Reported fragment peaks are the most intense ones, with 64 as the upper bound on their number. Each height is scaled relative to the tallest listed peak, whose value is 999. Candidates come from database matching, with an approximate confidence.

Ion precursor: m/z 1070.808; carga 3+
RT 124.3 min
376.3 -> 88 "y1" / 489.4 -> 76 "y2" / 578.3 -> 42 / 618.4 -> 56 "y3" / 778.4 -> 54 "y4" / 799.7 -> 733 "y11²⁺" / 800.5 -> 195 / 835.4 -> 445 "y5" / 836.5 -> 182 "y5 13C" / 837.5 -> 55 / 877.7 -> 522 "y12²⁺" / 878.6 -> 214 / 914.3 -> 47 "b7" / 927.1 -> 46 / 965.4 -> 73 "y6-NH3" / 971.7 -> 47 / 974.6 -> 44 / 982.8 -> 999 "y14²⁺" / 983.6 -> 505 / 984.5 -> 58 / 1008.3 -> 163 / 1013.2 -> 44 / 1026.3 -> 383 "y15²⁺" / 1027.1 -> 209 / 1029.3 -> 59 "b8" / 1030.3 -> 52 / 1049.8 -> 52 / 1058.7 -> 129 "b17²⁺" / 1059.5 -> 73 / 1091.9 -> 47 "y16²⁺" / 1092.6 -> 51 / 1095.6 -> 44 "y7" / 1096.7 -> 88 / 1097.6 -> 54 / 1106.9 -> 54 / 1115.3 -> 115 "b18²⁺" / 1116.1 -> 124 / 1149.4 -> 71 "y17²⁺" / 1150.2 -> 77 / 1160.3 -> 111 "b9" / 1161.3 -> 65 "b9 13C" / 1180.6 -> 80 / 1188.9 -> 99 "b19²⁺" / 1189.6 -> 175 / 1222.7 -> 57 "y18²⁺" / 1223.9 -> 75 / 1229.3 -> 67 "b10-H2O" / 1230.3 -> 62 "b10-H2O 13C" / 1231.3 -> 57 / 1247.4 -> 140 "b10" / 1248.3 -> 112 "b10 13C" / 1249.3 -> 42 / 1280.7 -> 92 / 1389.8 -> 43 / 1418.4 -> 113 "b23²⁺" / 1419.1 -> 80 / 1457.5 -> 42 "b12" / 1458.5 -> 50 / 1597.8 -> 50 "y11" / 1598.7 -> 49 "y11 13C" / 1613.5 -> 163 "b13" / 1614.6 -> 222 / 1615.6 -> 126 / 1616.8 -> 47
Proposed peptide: (+42.01)-MEDSM(+15.99)DM(+15.99)DMSPLRPQNYLFGC(+57.02)ELK(+229.16) (0.75); or (+42.01)-M(+15.99)EDSMDM(+15.99)DMSPLRPQNYLFGC(+57.02)ELK(+229.16) (0.15); or (+42.01)-M(+15.99)EDSM(+15.99)DMDMSPLRPQNYLFGC(+57.02)ELK(+229.16) (0.10)
Protein match: Nucleophosmin (NPM1, P06748) | Residues: 1-24 | Observed mass: 3209.402 Da

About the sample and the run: Sample from Homo sapiens. Sample details: fraction: 2. Proteins were proteolysed with trypsin. Precursors were fragmented using CID; instrument: Orbitrap Fusion Lumos. Fragment masses are of low resolution, good to about 0.5 m/z.